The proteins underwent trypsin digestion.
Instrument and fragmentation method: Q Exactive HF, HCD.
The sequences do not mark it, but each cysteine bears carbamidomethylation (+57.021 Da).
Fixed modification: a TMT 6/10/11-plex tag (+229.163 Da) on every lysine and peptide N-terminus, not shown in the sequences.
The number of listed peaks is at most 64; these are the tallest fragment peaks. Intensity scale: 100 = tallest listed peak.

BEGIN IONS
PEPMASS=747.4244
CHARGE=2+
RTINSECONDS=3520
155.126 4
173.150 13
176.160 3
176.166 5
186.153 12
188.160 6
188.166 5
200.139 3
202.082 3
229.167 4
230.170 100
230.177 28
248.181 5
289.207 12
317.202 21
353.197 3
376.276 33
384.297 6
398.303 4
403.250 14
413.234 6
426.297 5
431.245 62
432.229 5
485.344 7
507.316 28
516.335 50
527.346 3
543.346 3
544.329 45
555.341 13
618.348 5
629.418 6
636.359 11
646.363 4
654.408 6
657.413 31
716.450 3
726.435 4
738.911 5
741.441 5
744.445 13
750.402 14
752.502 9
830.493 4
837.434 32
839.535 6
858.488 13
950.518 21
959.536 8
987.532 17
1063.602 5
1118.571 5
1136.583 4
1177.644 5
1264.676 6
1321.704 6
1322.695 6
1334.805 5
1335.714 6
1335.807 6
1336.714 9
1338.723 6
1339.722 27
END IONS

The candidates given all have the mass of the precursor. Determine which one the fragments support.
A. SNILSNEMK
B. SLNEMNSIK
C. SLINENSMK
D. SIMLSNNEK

Choice A, SNILSNEMK.

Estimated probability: 99%
Peak identities: {"202.08": "internal SN", "230.17": "tag ion", "289.21": "a1", "317.20": "b1", "376.28": "y1", "403.25": "a2", "413.23": "b2-H2O", "431.25": "b2", "507.32": "y2", "516.34": "a3", "544.33": "b3", "618.35": "y3-H2O", "629.42": "a4", "636.36": "y3", "657.41": "b4", "716.45": "a5", "726.44": "b5-H2O", "738.91": "parent-NH3²⁺", "744.45": "b5", "750.40": "y4", "830.49": "a6", "837.43": "y5", "858.49": "b6", "950.52": "y6", "959.54": "a7", "987.53": "b7", "1063.60": "y7", "1118.57": "b8", "1177.64": "y8"}